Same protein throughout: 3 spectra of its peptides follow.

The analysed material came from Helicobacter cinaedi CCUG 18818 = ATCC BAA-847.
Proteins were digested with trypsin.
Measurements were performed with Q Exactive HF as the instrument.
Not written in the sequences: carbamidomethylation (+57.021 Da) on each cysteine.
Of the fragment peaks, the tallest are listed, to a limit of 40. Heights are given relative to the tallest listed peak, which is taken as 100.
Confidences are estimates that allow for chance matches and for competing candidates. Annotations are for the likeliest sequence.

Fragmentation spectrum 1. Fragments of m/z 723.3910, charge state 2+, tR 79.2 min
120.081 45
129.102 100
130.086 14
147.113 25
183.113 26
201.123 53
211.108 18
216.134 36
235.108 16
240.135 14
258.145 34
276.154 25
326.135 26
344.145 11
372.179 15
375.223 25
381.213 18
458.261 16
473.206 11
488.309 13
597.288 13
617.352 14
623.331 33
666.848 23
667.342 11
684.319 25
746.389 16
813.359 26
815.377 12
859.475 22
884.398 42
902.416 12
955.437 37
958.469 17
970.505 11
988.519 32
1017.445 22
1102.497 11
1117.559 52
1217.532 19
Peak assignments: y1-H2O (129.102), b2 (201.123), y9 (1117.559), SK internal (216.134), y2-H2O (258.145), y10(2+) (623.331), y8 (988.519), b2-H2O (183.113), y1 (147.113), y3 (375.223), y2 (276.154), y11(2+) (666.848), y7 (859.475), b8 (958.469), y6 (746.389), b4 (458.261), EEL internal (372.179), y5 (617.352), y1-NH3 (130.086), y4 (488.309), y8-H2O (970.505)
Possible sequences:
1. LSKEELEEIVEK (confidence 99%)
Probable second peptide in the scan: EVDFAAESSEFSK, charge 2, m/z 723.33; its peaks: b3 (344.145), y3 (381.213), y5 (597.288), y6 (684.319), y7 (813.359), y8 (884.398), y9 (955.437), y10 (1102.497), y11 (1217.532)

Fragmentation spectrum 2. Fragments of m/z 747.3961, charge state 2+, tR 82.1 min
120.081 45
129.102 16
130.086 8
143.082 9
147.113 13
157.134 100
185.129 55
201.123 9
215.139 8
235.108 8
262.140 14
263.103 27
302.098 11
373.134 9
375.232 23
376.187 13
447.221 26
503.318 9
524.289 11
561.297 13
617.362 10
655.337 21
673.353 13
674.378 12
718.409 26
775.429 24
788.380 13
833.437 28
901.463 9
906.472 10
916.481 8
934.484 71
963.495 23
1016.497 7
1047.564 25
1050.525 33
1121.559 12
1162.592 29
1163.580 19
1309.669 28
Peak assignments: a2 (157.134), y8 (934.484), b2 (185.129), Imm-F (120.081), y10 (1162.592), y11 (1309.669), y7 (833.437), FD internal (263.103), y6 (718.409), b4 (447.221), y9 (1047.564), y11(2+) (655.337), y1-H2O (129.102), y2 (262.140), IFD internal (376.187), y1 (147.113), y9(2+) (524.289), y5 (617.362), y4 (503.318), y1-NH3 (130.086), FD-CO internal (235.108), y8-H2O (916.481), IT internal (215.139)
Possible sequences:
1. AIFDITDTNKLDK (confidence 99%)
Probable second peptide in the scan: AADDASGMTIADSLR, charge 2, m/z 747.35; its peaks: b2 (143.082), b4 (373.134), y3 (375.232), y5 (561.297), y7 (775.429), y8 (906.472), y9 (963.495), y10 (1050.525), y11 (1121.559)

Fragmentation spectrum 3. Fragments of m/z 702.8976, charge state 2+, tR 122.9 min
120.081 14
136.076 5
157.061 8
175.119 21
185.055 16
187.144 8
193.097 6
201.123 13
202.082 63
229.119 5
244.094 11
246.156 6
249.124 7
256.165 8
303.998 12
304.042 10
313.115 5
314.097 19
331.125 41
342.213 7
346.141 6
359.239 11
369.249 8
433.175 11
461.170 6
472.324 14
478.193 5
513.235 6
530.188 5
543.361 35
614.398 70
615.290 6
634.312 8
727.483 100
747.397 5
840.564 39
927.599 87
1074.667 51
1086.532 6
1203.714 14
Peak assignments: y7 (727.483), y9 (927.599), y6 (614.398), b2 (202.082), y10 (1074.667), b3 (331.125), y8 (840.564), y5 (543.361), y1 (175.119), b3-NH3 (314.097), b2-NH3 (185.055), Imm-F (120.081), y4 (472.324), y11 (1203.714), SI internal (201.123), y3 (359.239), NE internal (244.094), ILAA internal (369.249), LAA internal (256.165), y3-NH3 (342.213), y2 (246.156), b4-NH3 (461.170), b4 (478.193), b3-H2O (313.115)
Possible sequences:
1. SNEFSILAAIIAR (confidence 99%)

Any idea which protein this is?
DnaJ domain-containing protein (HCBAA847_1001, A0AAI8MMX9).

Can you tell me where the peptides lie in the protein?
SNEFSILAAIIAR (65-77), LSKEELEEIVEK (109-120), AIFDITDTNKLDK (209-221).

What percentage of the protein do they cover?
The covered part amounts to 38 of 303 residues (13%).